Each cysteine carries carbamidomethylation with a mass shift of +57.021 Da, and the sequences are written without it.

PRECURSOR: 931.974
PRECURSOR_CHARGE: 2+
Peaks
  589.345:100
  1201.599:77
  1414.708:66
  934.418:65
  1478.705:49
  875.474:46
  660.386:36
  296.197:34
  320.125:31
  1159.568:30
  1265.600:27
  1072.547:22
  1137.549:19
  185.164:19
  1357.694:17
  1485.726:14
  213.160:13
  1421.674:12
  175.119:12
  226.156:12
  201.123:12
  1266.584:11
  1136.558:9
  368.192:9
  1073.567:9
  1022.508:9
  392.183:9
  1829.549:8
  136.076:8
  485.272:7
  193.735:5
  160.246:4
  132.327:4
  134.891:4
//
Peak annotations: 175.119 = y1 +R; 589.345 = y5; 660.386 = y6 +A; 875.474 = y8 +SQ; 1022.508 = y9 +M[+15.9949]; 1136.558 = y10 +N; 1265.600 = y11 +E; 1421.674 = y13 +GV; 1478.705 = y14 +G; 201.123 = b2 +IS; 1072.547 = y10-CH4SO; 1201.599 = y11-CH4SO; 1357.694 = y13-CH4SO; 1414.708 = y14-CH4SO; 296.197 = b3-H2O
Peptide matches:
- ISLAGGVENM[+15.9949]SQAPFAVR	0.99
Modifications: oxidation on M10; Matched intensity: 65%; Bond coverage: 10 of 17; Source protein: 3-ketoacyl-CoA thiolase, mitochondrial (LOC113502224, A0A7E5WFP5); Position in protein: 115-132; Organism: Trichoplusia ni; Precursor neutral mass: 1861.933 Da

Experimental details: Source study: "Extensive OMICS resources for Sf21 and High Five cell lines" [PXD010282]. Species listed for the study: Spodoptera frugiperda and Trichoplusia ni. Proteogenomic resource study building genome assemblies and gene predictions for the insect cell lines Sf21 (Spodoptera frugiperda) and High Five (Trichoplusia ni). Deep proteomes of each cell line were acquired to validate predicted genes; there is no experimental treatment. The protease here was trypsin. Fragments with a clear isotope pattern were recalculated as singly charged ions.